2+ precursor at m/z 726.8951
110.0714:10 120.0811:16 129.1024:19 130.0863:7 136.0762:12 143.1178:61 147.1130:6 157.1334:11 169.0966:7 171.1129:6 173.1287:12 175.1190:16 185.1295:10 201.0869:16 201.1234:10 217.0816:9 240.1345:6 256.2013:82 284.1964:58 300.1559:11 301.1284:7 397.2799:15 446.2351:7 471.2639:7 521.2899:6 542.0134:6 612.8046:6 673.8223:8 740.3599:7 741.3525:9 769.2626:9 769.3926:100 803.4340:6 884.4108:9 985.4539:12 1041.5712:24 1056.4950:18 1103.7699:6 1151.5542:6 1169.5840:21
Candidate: [+57.0215]-LLLATDPGGSPAQR (85%)
Modifications: carbamidomethylation on the N-terminus; Molecular formula: C62H105N19O21; Theoretical neutral mass: 1451.7732 Da; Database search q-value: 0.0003; Protein match: Alpha-tubulin N-acetyltransferase 1 (Atat1, Q8K341); Species: Mus musculus
Marked peaks: 143.1178 -> a1, 157.1334 -> internal-LA-28, 169.0966 -> internal-PA, 171.1129 -> b1, 175.1190 -> y1, 185.1295 -> internal-LA, 217.0816 -> internal-TD, 256.2013 -> a2, 284.1964 -> b2, 397.2799 -> b3, 471.2639 -> y4, 769.3926 -> y8, 884.4108 -> y9, 985.4539 -> y10, 1056.4950 -> y11, 1169.5840 -> y12

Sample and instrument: The biological material was derived from Mus musculus. The sample: strain: C57BL/6; material: forebrain; time: postnatal day 0; genotype: Mettl14 conditional knockout (Nestin-Cre); treatment: Ythdf2 antibody pull-down; extract: co-immunoprecipitation, in-gel digest. Enzymatic digestion was performed using trypsin. How were the spectra acquired? On Q Exactive Plus, using HCD.